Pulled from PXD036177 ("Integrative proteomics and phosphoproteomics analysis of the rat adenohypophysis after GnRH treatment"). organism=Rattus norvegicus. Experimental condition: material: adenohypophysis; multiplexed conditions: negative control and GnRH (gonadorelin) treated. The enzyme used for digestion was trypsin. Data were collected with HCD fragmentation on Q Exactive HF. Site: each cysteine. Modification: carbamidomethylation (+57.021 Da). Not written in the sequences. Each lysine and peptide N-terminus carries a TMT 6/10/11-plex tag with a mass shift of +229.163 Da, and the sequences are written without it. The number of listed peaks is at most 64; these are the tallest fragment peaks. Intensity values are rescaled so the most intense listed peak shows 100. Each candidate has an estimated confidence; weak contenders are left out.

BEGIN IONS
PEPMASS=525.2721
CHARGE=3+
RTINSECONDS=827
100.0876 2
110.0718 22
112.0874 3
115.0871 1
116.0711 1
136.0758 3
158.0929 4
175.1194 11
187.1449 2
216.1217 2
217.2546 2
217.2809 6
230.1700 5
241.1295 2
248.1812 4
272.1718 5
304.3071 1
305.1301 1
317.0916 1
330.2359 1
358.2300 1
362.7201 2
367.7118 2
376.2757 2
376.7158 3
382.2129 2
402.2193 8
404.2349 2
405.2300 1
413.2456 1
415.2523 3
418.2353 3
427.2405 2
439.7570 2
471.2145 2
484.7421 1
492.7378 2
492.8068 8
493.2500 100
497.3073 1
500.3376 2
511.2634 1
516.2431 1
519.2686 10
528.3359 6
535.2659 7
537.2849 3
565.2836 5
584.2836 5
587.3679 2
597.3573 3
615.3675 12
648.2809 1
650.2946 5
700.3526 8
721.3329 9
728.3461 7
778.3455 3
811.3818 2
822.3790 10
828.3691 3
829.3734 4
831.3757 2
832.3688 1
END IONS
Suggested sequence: QGLSHTADMQTR, probability 99%
PTMs: only the fixed ones | Chemical formula: C61[13C]4H109N20[15N]O22S | Calculated mass: 1572.7881 Da | Mass error: +4.0 ppm | Share of listed intensity explained: 40% | Bond coverage: 9 of 11 | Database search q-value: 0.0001 | Residues whose order the peaks leave open: M9-T11
Explained peaks:
175.1194 → y1+
535.2659 → y4+
650.2946 → y5+
721.3329 → y6+
822.3790 → y7+
358.2300 → b1+
415.2523 → b2+
528.3359 → b3+
615.3675 → b4+
376.7158 → b5++
427.2405 → b6++
700.3526 → b11++
158.0929 → y1-NH3+
471.2145 → y8-H2O++
597.3573 → b4-H2O+
367.7118 → b5-H2O++
418.2353 → b6-H2O++
511.2634 → b8-H2O++
330.2359 → a1+
500.3376 → a3+
519.2686 → p-H2O+++
110.0718 → immonium H
112.0874 → immonium R-NH3
230.1700 → intact tag